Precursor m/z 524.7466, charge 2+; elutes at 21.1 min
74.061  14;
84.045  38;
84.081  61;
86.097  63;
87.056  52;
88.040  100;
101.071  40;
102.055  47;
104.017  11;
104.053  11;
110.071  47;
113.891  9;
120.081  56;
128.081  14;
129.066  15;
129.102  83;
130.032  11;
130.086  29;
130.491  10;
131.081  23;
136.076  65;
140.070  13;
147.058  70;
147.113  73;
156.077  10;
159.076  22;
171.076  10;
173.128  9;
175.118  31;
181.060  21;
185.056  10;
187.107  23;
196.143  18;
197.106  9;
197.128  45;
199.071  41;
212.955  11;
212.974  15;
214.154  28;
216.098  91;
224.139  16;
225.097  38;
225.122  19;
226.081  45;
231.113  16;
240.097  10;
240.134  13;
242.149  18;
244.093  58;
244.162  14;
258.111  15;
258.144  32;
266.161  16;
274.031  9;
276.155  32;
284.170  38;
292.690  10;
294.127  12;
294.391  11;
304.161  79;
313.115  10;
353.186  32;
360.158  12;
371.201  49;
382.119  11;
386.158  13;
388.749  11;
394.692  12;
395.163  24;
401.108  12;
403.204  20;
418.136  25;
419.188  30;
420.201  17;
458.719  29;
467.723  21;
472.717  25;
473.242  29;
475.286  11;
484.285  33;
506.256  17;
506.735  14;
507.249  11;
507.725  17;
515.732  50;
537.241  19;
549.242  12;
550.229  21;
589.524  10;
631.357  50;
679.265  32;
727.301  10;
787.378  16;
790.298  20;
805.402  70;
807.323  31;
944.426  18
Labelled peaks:
- 147.113: y1
- 284.170: y2
- 371.201: y3
- 484.285: y4
- 631.357: y5
- 805.402: y6
- 403.204: y6++
- 467.723: y7++
- 244.093: b2
- 418.136: b3
- 129.102: y1-H2O
- 130.086: y1-NH3
- 266.161: y2-H2O
- 787.378: y6-H2O
- 394.692: y6-NH3++
- 458.719: y7-H2O++
- 226.081: b2-H2O
- 401.108: b3-NH3
- 87.056: a1
- 216.098: a2
- 84.045: immonium E-H2O
- 84.081: immonium K-NH3
- 86.097: immonium L/I
- 102.055: immonium E
- 110.071: immonium H
- 120.081: immonium F
Putative IDs:
1. NEC[Propionamide]FLSHK (confidence 99%)
Formula: C45H69N13O14S
Share of listed intensity explained: 42%
Backbone bonds with an ion: 7 of 7
Protein match: Albumin (ALB, P02769)
Protein positions: 123-130
Species: Bos taurus
Neutral mass: 1047.479 Da

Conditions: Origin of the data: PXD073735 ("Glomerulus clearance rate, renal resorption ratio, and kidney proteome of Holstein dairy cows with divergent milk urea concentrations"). The sample comes from Bos taurus. Recorded for this sample: strain: German Holstein; material: kidney cortex and medulla; medium: total mixed ration, 15% crude protein. Enzymatic digestion was performed using trypsin. The instrument used was Q Exactive HF.